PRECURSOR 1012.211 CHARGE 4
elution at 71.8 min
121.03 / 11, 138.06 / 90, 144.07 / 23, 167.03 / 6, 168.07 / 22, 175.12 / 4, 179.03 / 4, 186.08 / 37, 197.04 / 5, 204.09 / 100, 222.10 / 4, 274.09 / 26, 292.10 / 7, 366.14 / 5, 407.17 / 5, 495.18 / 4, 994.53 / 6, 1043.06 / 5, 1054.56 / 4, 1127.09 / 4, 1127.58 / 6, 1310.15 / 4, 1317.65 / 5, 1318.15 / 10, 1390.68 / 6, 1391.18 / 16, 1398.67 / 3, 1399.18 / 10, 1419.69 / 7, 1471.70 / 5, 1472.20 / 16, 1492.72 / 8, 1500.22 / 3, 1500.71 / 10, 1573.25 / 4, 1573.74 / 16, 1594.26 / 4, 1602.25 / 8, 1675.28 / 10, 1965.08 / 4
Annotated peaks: no ion series assigned
Likeliest peptide: unassigned
Measured neutral mass: 4044.815 Da

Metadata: Organism(s): Homo sapiens. Conditions of this sample: material: aortic valve leaflet; extract: guanidine HCl extract, glycopeptide enriched (HILIC-Z); multiplexed groups: control valve, noncalcified and calcified regions of diseased valve, pooled reference. The protease used was trypsin. Instrument: Orbitrap Ascend (fragmentation by HCD).